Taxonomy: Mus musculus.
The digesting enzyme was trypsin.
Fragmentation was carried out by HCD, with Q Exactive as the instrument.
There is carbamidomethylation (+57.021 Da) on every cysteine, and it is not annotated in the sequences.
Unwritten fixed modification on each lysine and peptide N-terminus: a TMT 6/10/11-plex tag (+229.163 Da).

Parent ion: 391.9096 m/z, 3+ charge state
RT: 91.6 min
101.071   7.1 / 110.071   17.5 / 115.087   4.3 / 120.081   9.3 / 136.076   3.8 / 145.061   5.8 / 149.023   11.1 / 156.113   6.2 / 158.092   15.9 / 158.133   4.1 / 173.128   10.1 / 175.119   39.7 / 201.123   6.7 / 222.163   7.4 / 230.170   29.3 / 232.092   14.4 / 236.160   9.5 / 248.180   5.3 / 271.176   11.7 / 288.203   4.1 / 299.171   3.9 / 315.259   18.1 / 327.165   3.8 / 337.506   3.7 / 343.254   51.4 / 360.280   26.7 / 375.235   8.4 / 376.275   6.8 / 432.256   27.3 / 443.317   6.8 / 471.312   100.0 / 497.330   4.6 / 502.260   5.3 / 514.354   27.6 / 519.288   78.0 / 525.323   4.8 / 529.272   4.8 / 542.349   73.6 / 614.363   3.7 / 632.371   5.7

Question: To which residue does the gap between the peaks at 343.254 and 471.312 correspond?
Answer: The match is glutamine (Q): gap 128.058, residue mass 128.059.

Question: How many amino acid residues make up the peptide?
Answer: Residues: 9.

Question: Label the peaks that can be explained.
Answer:
175.119: y1
288.203: y2
375.235: y3
432.256: y4
519.288: y5
632.371: y6
343.254: b1
471.312: b2
542.349: b3
158.092: y1-NH3
271.176: y2-NH3
502.260: y5-NH3
614.363: y6-H2O
525.323: b3-NH3
315.259: a1
443.317: a2
514.354: a3
145.061: internal SG
173.128: internal LS-CO
201.123: internal LS
232.092: internal SGS
101.071: Q immonium
230.170: intact tag

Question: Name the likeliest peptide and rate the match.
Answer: IQALSGSLR
Reliability: firm, 99%

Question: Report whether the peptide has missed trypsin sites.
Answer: Count: 0.

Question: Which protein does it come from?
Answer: Tenascin (Tnc, Q80YX1), residues 1864 to 1872.